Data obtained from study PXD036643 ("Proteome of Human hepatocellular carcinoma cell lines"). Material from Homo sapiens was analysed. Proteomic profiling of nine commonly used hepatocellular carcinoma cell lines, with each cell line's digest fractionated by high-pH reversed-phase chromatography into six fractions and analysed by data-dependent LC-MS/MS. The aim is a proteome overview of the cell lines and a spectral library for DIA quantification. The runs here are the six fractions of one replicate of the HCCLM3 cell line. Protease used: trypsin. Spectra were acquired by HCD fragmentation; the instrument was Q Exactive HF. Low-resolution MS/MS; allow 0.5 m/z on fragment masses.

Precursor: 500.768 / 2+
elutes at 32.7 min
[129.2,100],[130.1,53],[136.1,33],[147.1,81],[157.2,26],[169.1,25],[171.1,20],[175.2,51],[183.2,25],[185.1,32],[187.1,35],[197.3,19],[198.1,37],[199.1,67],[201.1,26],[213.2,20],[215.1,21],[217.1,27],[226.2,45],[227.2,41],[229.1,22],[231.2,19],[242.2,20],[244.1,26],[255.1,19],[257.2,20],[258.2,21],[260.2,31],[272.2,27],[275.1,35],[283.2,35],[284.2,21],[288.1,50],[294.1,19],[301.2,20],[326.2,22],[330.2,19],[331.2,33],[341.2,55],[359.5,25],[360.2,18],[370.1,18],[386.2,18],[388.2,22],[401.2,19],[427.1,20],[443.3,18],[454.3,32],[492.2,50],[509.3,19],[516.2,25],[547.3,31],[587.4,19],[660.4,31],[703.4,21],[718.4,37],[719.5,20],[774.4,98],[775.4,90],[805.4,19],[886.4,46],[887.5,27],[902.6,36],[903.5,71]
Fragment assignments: 129.2 -> y1-18, 775.4 -> y7, 147.1 -> y1, 903.5 -> y8, 341.2 -> b3, 226.2 -> b2, 198.1 -> a2, 331.2 -> y3, 454.3 -> b4, 260.2 -> y2, 660.4 -> y6, 547.3 -> y5, 388.2 -> y7(2+), 242.2 -> y2-18, 443.3 -> y4-17 or y8-18(2+)
Rank 1: PQDLSEALK, 0.99
Chemical formula: C43H73N11O16
Theoretical neutral mass: 999.5237 Da
Bonds covered: 7 of 8
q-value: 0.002
Protein: Heme oxygenase 1 (HMOX1, P09601)
Position in protein: 10-18
Taxon: Homo sapiens